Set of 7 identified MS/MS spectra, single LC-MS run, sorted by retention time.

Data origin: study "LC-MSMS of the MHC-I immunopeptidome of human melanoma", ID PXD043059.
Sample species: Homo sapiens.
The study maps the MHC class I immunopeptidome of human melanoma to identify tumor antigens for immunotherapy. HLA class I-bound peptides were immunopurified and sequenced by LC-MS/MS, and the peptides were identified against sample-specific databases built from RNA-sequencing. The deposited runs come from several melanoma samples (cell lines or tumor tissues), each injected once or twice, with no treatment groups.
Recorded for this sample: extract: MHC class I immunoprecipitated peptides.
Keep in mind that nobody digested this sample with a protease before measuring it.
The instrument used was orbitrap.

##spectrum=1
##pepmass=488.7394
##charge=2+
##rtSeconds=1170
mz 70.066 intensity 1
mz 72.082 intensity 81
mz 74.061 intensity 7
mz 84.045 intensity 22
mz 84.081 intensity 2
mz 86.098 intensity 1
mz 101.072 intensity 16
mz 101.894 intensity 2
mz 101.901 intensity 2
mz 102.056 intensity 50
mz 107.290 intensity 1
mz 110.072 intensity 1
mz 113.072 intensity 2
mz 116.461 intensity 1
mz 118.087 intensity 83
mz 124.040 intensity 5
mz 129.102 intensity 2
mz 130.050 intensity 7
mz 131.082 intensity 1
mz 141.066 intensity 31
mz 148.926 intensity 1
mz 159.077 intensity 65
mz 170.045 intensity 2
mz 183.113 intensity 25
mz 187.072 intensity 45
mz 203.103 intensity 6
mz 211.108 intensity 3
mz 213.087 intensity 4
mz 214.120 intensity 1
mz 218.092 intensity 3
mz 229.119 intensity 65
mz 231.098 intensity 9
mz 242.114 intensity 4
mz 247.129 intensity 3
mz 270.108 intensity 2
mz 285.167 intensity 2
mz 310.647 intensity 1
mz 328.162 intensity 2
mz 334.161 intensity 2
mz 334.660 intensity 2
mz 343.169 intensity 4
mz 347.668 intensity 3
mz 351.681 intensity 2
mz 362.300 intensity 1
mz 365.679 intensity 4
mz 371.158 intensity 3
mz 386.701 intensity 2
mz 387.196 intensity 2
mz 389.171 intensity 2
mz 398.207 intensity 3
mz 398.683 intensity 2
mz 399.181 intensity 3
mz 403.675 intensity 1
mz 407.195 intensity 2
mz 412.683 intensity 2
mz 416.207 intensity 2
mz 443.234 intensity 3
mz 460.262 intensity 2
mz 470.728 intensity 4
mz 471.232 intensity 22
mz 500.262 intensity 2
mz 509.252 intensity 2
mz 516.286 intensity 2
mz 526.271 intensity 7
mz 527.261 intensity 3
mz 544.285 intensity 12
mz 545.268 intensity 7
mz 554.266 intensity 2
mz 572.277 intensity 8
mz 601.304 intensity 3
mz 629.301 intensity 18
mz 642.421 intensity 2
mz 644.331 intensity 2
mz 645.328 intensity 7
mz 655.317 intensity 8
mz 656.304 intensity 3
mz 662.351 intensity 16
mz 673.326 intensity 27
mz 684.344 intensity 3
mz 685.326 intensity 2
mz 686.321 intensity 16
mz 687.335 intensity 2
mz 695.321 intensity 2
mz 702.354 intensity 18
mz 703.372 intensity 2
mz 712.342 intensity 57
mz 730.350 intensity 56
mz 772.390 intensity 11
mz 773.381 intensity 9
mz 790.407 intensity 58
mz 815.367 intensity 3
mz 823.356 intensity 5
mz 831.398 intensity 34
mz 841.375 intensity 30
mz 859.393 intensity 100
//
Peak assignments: 859.393 (b8) | 118.087 (y1) | 72.082 (Imm-V) | 229.119 (y2-18) | 159.077 (a2) | 790.407 (y7) | 712.342 (b7-18) | 730.350 (b7) | 102.056 (Imm-E) | 187.072 (b2) | 831.398 (a8) | 841.375 (b8-18) | 84.045 (Imm-E-18) | 471.232 (b4) | 629.301 (b6) | 702.354 (a7) | 662.351 (y6) | 101.072 (Imm-Q) | 544.285 (a5) | 772.390 (y7-18) | 231.098 (internal TE) | 773.381 (y7-17) | 572.277 (b5) | 645.328 (y6-17) | 74.061 (Imm-T) | 203.103 (internal TE-28) | 365.679 (b7^2) | 213.087 (internal TE-18) | 443.234 (a4) | 247.129 (y2) | 601.304 (a6) | 387.196 (y7-17^2) | 554.266 (b5-18) | 644.331 (y6-18) | 389.171 (internal TGTE) | 285.167 (internal QR) | 386.701 (y7-18^2)
Proposed peptides:
#1 GEQRTGTEV	almost certain
Chemical formula: C38H65N13O17
Mass error: +2.2 ppm
Backbone bonds with an ion: 7 of 8

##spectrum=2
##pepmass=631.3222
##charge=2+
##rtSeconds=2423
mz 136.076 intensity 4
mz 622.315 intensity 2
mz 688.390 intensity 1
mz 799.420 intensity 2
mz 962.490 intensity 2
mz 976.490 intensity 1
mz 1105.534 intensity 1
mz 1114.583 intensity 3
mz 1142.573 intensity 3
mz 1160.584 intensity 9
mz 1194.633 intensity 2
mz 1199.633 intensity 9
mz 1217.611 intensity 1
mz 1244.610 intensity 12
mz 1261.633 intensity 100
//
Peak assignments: 1261.633 (precursor) | 136.076 (Imm-Y) | 1114.583 (a8) | 1142.573 (b8) | 962.490 (b7-17) | 622.315 (precursor-18^2) | 799.420 (b6-17) | 1105.534 (y8) | 688.390 (b5) | 976.490 (y7)
Proposed peptides:
#1 REFVRQYYT	highly likely
Chemical formula: C58H84N16O16
Mass error: +3.7 ppm
Backbone bonds with an ion: 4 of 8

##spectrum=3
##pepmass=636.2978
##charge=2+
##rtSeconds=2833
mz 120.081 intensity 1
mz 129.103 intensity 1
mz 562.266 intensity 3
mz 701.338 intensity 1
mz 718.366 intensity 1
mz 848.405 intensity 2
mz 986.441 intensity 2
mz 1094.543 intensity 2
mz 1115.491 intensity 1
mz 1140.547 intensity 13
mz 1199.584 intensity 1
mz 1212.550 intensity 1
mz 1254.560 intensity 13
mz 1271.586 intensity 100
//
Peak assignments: 1271.586 (precursor) | 562.266 (b4) | 986.441 (y7) | 848.405 (b6-17) | 1115.491 (y8) | 120.081 (Imm-F) | 718.366 (b5) | 701.338 (b5-17)
Proposed peptides:
#1 REFERFQEM	highly likely
Chemical formula: C55H82N16O17S
Mass error: +3.6 ppm
Backbone bonds with an ion: 4 of 8

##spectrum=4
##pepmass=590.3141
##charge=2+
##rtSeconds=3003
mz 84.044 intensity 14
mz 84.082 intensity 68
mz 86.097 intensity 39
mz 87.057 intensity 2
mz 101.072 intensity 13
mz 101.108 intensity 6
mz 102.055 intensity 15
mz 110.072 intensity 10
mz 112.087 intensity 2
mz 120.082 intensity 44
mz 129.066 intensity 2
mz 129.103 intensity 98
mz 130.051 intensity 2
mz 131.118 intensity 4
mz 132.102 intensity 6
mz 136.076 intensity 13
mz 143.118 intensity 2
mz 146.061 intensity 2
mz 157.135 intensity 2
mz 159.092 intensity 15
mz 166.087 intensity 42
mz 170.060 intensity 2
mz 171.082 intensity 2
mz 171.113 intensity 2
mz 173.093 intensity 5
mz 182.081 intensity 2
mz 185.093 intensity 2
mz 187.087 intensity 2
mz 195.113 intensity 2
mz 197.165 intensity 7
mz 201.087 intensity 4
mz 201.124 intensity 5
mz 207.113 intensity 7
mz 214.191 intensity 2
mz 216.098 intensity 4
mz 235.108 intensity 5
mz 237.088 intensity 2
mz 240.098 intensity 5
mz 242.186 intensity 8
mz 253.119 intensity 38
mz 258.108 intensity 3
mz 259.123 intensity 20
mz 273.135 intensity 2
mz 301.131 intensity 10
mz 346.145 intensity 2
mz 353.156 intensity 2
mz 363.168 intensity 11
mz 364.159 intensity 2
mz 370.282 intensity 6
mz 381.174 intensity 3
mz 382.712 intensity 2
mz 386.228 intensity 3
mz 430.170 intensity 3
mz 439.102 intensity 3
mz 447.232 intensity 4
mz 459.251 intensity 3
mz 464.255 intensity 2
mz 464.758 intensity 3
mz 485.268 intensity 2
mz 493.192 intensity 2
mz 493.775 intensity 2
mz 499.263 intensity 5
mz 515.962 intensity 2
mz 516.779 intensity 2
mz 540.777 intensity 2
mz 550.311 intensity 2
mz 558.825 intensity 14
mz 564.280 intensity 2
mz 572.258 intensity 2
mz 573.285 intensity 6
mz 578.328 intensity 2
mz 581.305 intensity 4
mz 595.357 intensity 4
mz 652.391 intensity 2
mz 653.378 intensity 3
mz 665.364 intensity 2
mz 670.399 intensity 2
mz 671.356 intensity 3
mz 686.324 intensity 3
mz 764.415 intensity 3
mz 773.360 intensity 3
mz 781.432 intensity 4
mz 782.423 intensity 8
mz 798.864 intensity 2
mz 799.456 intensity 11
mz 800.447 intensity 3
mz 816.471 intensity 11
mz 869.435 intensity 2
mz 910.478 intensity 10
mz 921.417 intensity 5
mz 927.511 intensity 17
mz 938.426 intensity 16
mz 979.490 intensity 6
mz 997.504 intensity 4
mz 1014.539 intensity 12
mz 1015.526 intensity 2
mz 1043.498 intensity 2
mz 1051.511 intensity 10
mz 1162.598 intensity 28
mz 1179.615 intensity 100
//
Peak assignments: 1179.615 (precursor) | 84.082 (Imm-K-17) | 120.082 (Imm-F) | 166.087 (y1) | 86.097 (Imm-L/I) | 253.119 (y2) | 927.511 (b7) | 938.426 (y7) | 159.092 (Imm-W) | 102.055 (Imm-E) | 84.044 (Imm-E-18) | 101.072 (Imm-Q) | 1014.539 (b8) | 799.456 (b6) | 363.168 (y3-18) | 910.478 (b7-17) | 1051.511 (y8) | 782.423 (b6-17) | 242.186 (b2) | 101.108 (a1) | 370.282 (b3) | 499.263 (b8-17^2) | 235.108 (y2-18) | 921.417 (y7-17) | 781.432 (b6-18) | 581.305 (precursor-18^2) | 997.504 (b8-17) | 381.174 (y3) | 430.170 (internal NWE) | 653.378 (b5-17) | 670.399 (b5) | 493.192 (y4-17) | 652.391 (b5-18) | 464.255 (b7^2) | 214.191 (a2) | 87.057 (Imm-N)
Proposed peptides:
#1 KIKNWEQSF	almost certain
Chemical formula: C55H82N14O15
Mass error: +4.4 ppm
Backbone bonds with an ion: 7 of 8

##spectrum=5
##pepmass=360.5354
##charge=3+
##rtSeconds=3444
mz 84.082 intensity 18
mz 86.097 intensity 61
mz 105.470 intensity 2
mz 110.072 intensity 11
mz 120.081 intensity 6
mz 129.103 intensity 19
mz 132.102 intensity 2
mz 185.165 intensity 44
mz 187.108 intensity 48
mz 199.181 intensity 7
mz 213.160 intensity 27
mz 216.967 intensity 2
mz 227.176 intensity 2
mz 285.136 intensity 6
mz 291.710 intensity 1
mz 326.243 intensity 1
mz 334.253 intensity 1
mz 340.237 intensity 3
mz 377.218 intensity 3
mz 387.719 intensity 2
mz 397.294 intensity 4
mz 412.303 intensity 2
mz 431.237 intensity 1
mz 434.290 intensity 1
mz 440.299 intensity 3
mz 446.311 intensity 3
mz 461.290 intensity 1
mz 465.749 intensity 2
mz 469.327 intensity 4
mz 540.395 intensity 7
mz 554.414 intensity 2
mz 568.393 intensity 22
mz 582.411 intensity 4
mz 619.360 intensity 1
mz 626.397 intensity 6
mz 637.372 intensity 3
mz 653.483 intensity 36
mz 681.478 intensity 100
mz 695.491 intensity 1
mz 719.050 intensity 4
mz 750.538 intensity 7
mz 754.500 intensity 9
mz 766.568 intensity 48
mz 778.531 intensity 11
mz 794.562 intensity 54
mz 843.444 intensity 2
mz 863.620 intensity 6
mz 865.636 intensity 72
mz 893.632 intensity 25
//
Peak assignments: 86.097 (Imm-L/I) | 84.082 (Imm-K-17) | 110.072 (Imm-H) | 120.081 (Imm-F) | 637.372 (b5) | 377.218 (b3) | 387.719 (b6^2) | 843.444 (b7-18) | 132.102 (y1) | 465.749 (b8-18^2) | 431.237 (b7^2) | 619.360 (b5-18)
Proposed peptides:
#1 KTFIFHSSI	highly likely
Chemical formula: C52H78N12O13
Mass error: +3.0 ppm
Backbone bonds with an ion: 5 of 8
Probable second peptide in the scan: VLLKARLVPA/3 at m/z 360.58, with 187.108 (y2) | 213.160 (b2) | 326.243 (b3) | 626.397 (y6) | 681.478 (b6) | 794.562 (b7) | 893.632 (b8)

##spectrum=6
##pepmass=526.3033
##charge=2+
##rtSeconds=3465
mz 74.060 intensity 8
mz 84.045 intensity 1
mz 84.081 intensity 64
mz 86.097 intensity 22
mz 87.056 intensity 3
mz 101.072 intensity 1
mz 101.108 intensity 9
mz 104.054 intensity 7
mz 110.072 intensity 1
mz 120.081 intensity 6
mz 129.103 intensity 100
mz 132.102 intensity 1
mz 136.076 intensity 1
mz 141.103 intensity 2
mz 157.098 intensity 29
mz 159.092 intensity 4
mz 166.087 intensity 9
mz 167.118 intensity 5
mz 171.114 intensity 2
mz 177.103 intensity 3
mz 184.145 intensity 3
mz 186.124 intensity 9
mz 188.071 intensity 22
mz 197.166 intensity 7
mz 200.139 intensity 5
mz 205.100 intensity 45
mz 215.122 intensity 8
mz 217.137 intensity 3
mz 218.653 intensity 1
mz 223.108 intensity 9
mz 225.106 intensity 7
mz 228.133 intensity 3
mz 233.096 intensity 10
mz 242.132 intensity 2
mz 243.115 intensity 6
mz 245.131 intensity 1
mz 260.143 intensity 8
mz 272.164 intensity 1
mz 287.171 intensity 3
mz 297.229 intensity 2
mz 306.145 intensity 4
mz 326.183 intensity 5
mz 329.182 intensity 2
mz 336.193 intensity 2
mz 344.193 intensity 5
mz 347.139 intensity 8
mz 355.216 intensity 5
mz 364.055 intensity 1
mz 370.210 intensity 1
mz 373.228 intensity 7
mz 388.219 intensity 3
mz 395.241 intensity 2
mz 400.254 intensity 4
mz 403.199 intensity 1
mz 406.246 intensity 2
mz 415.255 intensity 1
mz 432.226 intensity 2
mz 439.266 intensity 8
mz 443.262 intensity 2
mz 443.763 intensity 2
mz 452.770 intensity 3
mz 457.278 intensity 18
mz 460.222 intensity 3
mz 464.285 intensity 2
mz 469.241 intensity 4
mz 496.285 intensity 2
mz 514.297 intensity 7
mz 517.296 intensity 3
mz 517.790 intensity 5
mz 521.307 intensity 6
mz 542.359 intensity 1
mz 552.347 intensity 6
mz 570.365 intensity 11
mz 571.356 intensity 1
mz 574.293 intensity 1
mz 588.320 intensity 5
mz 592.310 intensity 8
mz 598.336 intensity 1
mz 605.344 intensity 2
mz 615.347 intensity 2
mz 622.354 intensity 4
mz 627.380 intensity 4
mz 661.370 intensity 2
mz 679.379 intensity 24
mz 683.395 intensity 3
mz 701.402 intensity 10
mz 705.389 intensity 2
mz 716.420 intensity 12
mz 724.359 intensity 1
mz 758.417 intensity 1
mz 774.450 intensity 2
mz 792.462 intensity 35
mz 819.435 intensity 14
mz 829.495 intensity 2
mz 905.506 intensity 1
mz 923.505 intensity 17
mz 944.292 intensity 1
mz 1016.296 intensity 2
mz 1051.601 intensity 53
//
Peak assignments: 84.081 (Imm-K-17) | 1051.601 (precursor) | 792.462 (y8) | 679.379 (y7) | 86.097 (Imm-L/I) | 923.505 (y9) | 716.420 (b7) | 166.087 (y1) | 223.108 (y2) | 101.108 (a1) | 260.143 (b2) | 74.060 (Imm-T) | 373.228 (b3) | 104.054 (Imm-M) | 120.081 (Imm-F) | 521.307 (y5) | 243.115 (b2-17) | 355.216 (b3-18) | 344.193 (internal GTGK) | 517.790 (precursor-17^2) | 588.320 (b6) | 622.354 (y6) | 400.254 (internal TGKL) | 287.171 (internal TGK) | 388.219 (y8-17^2) | 517.296 (precursor-18^2) | 464.285 (y4) | 443.763 (b9^2) | 829.495 (b8) | 661.370 (y7-18) | 406.246 (b8-18^2) | 774.450 (y8-18) | 329.182 (internal LGTG) | 336.193 (y3) | 242.132 (b2-18) | 403.199 (internal MLGT) | 415.255 (b8^2) | 272.164 (internal LGT)
Proposed peptides:
#1 KMLGTGKLGF	almost certain
Chemical formula: C48H82N12O12S
Mass error: +2.3 ppm
Backbone bonds with an ion: 9 of 9
Probable second peptide in the scan: TMNIKSATW/2 at m/z 526.27, with 233.096 (b2) | 306.145 (y2) | 347.139 (b3) | 460.222 (b4) | 592.310 (y5) | 819.435 (y7)

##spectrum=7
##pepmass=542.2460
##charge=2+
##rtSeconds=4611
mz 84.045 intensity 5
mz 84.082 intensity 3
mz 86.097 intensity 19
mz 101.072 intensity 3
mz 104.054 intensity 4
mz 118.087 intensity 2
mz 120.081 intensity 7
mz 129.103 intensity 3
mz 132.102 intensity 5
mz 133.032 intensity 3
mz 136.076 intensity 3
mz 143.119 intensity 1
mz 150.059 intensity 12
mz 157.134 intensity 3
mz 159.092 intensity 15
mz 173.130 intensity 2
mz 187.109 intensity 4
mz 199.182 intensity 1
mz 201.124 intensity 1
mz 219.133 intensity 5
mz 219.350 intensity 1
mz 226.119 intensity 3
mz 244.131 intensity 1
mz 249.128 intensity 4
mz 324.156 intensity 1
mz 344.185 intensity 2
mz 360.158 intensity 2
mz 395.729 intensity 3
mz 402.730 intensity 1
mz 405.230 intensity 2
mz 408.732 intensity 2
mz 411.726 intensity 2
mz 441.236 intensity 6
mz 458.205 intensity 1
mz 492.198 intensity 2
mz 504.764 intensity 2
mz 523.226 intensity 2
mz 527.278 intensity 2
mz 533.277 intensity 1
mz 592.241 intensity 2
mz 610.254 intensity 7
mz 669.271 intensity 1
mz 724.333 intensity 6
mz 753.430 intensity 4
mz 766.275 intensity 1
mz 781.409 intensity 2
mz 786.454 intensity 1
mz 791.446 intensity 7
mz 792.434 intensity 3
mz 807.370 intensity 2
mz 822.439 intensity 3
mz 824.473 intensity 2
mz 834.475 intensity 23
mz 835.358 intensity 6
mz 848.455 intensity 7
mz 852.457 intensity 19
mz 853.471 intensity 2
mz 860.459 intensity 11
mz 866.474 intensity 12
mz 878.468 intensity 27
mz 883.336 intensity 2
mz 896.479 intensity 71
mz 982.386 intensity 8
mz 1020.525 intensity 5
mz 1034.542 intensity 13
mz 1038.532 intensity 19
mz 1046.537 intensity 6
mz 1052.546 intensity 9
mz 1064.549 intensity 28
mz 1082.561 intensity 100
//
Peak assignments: 150.059 (y1) | 610.254 (b5) | 120.081 (Imm-F) | 835.358 (b7) | 84.045 (Imm-Q-17) | 104.054 (Imm-M) | 249.128 (y2) | 136.076 (Imm-Y) | 101.072 (Imm-Q) | 592.241 (b5-18) | 523.226 (b4) | 807.370 (a7) | 360.158 (y3-17)
Proposed peptides:
#1 YPFDSPQVM	highly likely
Chemical formula: C50H70N10O15S
Mass error: +2.9 ppm
Backbone bonds with an ion: 4 of 8